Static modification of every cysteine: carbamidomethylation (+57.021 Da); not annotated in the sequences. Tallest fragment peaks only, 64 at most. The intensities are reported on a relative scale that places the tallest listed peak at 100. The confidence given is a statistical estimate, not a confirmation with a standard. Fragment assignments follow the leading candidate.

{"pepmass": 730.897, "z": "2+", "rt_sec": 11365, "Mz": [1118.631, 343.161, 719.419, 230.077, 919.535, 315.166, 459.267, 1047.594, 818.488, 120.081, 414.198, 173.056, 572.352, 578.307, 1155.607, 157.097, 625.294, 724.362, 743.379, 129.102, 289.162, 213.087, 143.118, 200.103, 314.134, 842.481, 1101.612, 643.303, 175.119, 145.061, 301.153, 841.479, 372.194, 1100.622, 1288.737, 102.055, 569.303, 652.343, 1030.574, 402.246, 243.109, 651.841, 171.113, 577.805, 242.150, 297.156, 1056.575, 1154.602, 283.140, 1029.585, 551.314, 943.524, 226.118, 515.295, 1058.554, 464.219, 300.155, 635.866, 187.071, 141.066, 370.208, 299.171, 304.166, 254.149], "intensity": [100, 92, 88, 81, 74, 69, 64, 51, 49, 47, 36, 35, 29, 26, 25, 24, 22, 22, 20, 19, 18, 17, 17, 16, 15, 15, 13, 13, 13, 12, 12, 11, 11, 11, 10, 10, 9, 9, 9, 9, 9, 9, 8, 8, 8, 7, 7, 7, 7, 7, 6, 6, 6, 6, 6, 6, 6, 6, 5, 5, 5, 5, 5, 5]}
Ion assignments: 1118.631 is y10, 343.161 is b3, 719.419 is y6, 230.077 is b2, 919.535 is y8, 315.166 is a3, 459.267 is y4, 1047.594 is y9, 818.488 is y7, 120.081 is immonium F, 414.198 is b4, 173.056 is b1, 572.352 is y5, 1155.607 is b11-NH3, 625.294 is b6-H2O, 724.362 is b7-H2O, 289.162 is y2, 143.118 is int GI-CO, 200.103 is int AQ, 1101.612 is y10-NH3, 643.303 is b6, 175.119 is y1, 145.061 is a1, 301.153 is int AQT, 1100.622 is y10-H2O, 1288.737 is y12, 102.055 is immonium E, 1030.574 is y9-NH3, 402.246 is y3, 171.113 is int GI, 242.150 is int GIA, 283.140 is int AQT-H2O, 1029.585 is y9-H2O, 515.295 is y9-H2O^2, 635.866 is y12-H2O^2, 370.208 is int GIAQ
Hits:
* [Carbamyl]-EGIAQTVFLGLNR, 99%
Molecular formula: C64H105N19O20
Monoisotopic mass: 1459.7783 Da
Measured neutral mass: 1459.779 Da
Residues whose order the peaks leave open: none

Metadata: Sample organism: Homo sapiens. Sample conditions: material: cells; strain: 143B.TK- and its rho0 derivative (mixed); method: SILAC labelling, Q Exactive; silac mix: rho0 cells versus parental 143B.TK- cells. Digested with trypsin. Fragmentation = HCD.